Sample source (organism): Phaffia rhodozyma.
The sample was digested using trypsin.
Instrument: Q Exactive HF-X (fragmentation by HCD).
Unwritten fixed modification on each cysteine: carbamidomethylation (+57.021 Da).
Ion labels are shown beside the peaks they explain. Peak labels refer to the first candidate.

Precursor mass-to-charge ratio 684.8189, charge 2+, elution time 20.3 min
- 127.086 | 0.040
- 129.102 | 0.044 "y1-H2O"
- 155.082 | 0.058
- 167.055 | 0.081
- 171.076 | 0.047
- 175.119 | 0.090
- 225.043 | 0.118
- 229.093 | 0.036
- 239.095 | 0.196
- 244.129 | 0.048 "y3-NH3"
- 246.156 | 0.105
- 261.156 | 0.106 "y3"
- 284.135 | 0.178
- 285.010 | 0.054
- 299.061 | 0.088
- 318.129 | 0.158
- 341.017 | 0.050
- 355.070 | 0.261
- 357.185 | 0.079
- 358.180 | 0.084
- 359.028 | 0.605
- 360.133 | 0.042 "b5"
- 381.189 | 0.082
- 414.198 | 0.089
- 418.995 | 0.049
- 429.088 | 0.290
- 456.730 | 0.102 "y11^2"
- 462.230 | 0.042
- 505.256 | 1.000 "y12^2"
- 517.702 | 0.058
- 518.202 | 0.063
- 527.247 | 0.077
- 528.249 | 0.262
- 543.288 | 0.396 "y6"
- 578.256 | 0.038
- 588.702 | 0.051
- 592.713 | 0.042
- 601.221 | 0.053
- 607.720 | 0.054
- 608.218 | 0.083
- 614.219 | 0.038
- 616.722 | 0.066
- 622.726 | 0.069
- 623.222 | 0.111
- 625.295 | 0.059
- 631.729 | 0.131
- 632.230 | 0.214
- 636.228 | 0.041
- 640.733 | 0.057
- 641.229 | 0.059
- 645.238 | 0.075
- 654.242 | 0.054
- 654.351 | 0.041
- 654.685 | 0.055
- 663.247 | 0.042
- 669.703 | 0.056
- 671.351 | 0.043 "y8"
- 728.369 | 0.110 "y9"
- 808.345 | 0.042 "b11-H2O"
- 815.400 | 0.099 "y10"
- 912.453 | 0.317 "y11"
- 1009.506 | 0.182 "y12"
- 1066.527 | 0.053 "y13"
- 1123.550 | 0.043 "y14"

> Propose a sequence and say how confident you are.
GGMGGPPSGGAPGQGGK (prob. 0.99)